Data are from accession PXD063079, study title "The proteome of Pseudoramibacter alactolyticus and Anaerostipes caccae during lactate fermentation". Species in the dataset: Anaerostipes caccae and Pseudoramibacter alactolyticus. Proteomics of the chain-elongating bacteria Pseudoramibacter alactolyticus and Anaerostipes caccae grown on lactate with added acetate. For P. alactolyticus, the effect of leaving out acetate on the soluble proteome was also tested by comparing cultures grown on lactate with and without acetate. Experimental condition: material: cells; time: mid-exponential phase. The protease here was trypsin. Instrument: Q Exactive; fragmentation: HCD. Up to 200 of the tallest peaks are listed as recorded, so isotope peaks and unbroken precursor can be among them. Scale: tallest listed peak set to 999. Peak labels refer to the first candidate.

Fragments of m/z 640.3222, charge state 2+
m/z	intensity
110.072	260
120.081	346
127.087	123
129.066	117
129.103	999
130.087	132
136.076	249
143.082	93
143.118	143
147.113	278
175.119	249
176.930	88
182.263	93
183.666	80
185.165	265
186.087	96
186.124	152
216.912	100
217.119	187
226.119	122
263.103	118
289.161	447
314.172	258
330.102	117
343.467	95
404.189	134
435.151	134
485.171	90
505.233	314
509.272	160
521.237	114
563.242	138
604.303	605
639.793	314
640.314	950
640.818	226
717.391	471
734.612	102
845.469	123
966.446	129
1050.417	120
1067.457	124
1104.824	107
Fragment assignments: parent^2 at 640.314; y6 at 604.303; y7 at 717.391; y3 at 289.161; imm(F) at 120.081; y5 at 505.233; y1 at 175.119; parent^2 iso1 at 640.818; y10^2 at 509.272; b5 at 563.242; b4 at 435.151; y4 at 404.189; y8 at 845.469; b2 at 263.103
Hits:
  FDGDKIVTN(+0.98)GGR	0.99
Formula: C54H86N16O20
Source protein: Phosphoribosylamine--glycine ligase (purD, B0MGP7)
Protein positions: 369-380
Protein's organism: Anaerostipes caccae